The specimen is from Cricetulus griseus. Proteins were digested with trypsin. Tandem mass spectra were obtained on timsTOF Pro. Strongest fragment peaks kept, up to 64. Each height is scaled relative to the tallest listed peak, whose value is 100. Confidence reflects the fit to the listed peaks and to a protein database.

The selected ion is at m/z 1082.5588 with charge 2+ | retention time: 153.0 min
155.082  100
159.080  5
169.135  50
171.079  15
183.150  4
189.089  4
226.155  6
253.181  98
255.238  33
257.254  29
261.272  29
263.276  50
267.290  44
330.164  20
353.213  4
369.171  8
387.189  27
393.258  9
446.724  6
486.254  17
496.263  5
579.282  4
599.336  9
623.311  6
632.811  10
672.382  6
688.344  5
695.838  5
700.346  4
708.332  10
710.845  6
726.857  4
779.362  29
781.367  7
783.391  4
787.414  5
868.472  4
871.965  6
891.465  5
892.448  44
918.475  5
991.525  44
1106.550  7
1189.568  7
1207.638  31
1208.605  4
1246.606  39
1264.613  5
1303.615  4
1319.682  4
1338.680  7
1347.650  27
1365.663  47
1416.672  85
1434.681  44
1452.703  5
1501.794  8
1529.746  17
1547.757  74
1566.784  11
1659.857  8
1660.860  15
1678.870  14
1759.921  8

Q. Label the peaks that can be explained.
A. 155.082 -> int(GP); 330.164 -> y(3); 369.171 -> y(4)-18; 387.189 -> y(4); 486.254 -> y(5); 579.282 -> b(3); 599.336 -> y(6); 708.332 -> b(4); 779.362 -> b(5); 892.448 -> b(6); 991.525 -> b(7); 1106.550 -> b(8); 1189.568 -> b(9)-18; 1246.606 -> b(10)-18; 1264.613 -> b(10); 1347.650 -> b(11)-18; 1365.663 -> b(11); 1434.681 -> b(12)-18; 1452.703 -> b(12); 1547.757 -> b(13)-18; 1660.860 -> b(14)-18; 1678.870 -> b(14); 1759.921 -> b(15)-18

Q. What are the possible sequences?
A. {"(tmtpro)-GGC(cam)EAIVDTGTSLLVGPVD": "very strong"}